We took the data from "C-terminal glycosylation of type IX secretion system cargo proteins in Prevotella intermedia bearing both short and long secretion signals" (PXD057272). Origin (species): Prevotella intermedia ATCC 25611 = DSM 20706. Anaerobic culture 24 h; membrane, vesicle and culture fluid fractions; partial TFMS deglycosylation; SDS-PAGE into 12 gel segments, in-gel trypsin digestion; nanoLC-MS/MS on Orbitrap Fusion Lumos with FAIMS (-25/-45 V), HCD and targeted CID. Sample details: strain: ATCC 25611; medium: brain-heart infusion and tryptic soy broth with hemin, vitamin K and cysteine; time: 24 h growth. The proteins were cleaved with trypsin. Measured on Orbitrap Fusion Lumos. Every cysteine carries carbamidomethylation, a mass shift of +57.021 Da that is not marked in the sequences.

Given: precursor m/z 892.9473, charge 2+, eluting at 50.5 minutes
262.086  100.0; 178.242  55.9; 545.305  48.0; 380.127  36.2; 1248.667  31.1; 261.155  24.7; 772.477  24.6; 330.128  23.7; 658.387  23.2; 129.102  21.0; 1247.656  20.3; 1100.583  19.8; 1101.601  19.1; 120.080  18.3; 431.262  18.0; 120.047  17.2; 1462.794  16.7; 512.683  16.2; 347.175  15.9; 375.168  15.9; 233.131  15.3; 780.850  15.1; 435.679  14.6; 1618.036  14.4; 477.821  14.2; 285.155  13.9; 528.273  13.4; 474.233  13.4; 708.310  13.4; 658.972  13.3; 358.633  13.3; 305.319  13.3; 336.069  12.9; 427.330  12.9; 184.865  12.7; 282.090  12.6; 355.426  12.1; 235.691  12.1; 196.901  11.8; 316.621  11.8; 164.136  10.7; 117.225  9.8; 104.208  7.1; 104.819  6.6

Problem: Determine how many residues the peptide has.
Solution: Length: 16 residues.

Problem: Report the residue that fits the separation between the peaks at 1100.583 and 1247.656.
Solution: The residue matching the gap of 147.073 is phenylalanine (F), residue mass 147.068.

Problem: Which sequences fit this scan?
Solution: GGM[Oxidation]LYFDDVLINGLNK
Conf.: confident, 99%

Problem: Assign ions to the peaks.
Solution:
ion	m/z
b3	262.086
y5	545.305
y11 13C	1248.667
y2	261.155
int. DDV	330.128
y6	658.387
y1-H2O	129.102
y11	1247.656
y10	1100.583
imm. F	120.080
y4	431.262
a4	347.175
b4	375.168
int. ING	285.155
y5-NH3	528.273
b5-CH4SO	474.233

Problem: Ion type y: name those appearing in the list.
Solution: y2, y4, y5, y6, y10 and y11.